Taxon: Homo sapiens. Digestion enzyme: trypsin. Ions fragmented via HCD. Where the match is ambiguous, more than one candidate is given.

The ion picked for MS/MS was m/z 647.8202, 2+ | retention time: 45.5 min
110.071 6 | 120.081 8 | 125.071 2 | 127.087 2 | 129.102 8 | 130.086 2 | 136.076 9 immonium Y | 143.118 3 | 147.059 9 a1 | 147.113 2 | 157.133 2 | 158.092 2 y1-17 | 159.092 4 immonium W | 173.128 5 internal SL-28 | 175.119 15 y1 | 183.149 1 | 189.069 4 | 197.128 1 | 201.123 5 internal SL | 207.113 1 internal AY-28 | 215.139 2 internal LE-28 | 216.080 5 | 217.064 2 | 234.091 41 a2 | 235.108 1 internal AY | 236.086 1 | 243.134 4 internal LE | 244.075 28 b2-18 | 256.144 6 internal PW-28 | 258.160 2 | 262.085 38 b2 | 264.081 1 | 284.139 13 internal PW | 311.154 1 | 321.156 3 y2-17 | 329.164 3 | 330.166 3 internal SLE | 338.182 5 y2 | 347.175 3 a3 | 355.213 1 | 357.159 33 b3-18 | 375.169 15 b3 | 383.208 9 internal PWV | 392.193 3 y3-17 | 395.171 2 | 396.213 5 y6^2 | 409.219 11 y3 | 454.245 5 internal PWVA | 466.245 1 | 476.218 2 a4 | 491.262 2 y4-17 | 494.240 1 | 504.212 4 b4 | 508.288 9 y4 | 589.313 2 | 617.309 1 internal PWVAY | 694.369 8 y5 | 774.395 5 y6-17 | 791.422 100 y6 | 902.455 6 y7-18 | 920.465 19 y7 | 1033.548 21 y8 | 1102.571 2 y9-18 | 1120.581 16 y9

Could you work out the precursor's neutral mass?
From (m/z − 1.00728) × 2 we get 1293.626 Da.

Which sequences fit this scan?
#1 [Carbamyl]-MSLEPWVAYR | high

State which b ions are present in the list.
b2, b3 and b4.